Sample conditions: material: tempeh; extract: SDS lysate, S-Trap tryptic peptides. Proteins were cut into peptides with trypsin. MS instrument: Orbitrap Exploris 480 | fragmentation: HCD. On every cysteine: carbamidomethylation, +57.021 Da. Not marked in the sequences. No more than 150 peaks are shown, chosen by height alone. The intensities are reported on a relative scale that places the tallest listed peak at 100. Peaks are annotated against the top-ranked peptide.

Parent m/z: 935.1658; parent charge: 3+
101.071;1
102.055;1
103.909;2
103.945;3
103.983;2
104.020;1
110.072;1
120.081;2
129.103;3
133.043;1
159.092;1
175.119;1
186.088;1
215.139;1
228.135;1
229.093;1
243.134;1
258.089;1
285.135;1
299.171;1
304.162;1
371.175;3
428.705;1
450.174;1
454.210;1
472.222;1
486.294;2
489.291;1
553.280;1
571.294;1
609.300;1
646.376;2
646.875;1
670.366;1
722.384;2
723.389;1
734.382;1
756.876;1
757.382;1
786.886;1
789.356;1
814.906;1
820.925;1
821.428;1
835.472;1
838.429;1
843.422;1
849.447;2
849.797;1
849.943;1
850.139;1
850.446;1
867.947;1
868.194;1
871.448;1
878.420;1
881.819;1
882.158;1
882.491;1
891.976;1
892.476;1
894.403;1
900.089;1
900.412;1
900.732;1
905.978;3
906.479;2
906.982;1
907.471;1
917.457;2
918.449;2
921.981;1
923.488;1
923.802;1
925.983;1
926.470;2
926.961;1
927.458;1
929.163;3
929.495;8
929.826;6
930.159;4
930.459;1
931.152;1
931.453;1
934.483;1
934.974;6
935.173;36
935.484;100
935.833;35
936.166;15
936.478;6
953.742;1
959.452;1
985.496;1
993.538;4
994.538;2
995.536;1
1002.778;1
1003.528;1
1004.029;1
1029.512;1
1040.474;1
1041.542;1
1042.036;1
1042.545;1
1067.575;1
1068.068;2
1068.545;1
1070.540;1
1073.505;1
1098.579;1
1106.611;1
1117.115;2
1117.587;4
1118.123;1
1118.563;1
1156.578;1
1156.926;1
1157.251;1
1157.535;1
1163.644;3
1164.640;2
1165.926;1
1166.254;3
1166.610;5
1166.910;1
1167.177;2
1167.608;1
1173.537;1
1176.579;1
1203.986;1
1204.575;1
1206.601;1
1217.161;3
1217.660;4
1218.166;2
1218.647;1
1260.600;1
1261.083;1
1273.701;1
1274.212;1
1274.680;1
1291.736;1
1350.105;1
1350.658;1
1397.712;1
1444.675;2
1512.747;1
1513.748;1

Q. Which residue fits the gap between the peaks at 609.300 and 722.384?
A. Spacing 113.084 -> leucine or isoleucine (L/I), residue mass 113.084.

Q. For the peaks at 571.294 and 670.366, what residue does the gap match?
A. A gap of 99.072 fits valine (V), residue mass 99.068.

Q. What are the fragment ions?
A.
immonium Q: 101.071
immonium E: 102.055
a1: 133.043
y1: 175.119
int. LT: 215.139
int. VQ: 228.135
int. EL: 243.134
b2: 258.089
b3: 371.175
b4-H2O: 454.210
b4: 472.222
b5-H2O: 553.280
b5: 571.294
y5: 609.300
y12^2: 646.376
y12^2 isotope: 646.875
b6: 670.366
y6: 722.384
y6 isotope: 723.389
b13^2: 756.876
b13^2 isotope: 757.382
b14^2: 820.925
b14^2 isotope: 821.428
y7: 835.472
y24^3: 881.819
y24^3 isotope: 882.158
y24^3 2nd isotope: 882.491
b16^2: 905.978
b16^2 isotope: 906.479
b16^2 2nd isotope: 906.982
b17-NH3^2: 925.983
precursor-H2O^3: 929.163
precursor-NH3^3: 929.495
precursor-NH3^3 isotope: 929.826
precursor-NH3^3 2nd isotope: 930.159
y9: 993.538
y9 isotope: 994.538
y9 2nd isotope: 995.536
y18^2: 1003.528
y18^2 isotope: 1004.029
b9: 1041.542
b9 isotope: 1042.545
y19^2: 1067.575
y19^2 isotope: 1068.068
y10: 1106.611
y11: 1163.644
y11 isotope: 1164.640
y22^2: 1217.161
y22^2 isotope: 1217.660
y22^2 2nd isotope: 1218.166
y23^2: 1273.701
y23^2 isotope: 1274.212
y12: 1291.736
b12: 1397.712
b13: 1512.747
b13 isotope: 1513.748

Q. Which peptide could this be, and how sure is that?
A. {"CPLTVVQSRNELDKGIGTIISSPYR": 0.99}